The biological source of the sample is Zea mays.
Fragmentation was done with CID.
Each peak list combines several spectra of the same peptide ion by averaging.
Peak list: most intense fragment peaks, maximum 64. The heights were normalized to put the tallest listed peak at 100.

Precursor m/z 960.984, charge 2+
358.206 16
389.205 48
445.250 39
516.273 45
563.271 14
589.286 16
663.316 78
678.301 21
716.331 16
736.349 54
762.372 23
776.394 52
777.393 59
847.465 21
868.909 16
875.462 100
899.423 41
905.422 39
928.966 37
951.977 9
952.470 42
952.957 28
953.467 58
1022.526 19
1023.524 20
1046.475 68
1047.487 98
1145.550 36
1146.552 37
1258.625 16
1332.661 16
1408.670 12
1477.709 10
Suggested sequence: IAM[+15.9949]LAM[+15.9949]LVFYFEAGQGK (confidence 99%)
Modified residues: oxidation on M3 and oxidation on M6 | Chemical formula: C89H137N19O24S2 | Theoretical neutral mass: 1919.9525 Da | Matched intensity: 74% | Residues whose order the peaks leave open: I1-A2, M3-L4, E12-A13, G14-K17
What each peak is: {"389.205": "y4", "445.250": "b4", "516.273": "b5", "589.286": "y6", "663.316": "b6", "736.349": "y7", "776.394": "b7", "847.465": "a8", "868.909": "y15(2+)", "875.462": "b8", "899.423": "y8", "928.966": "precursor-64(2+)", "951.977": "precursor-18(2+)", "952.470": "precursor-17(2+)", "952.957": "precursor-17(2+) iso1", "953.467": "precursor-17(2+) iso2", "1022.526": "b9", "1023.524": "b9 iso1", "1046.475": "y9", "1145.550": "y10", "1146.552": "y10 iso1", "1258.625": "y11", "1332.661": "b11"}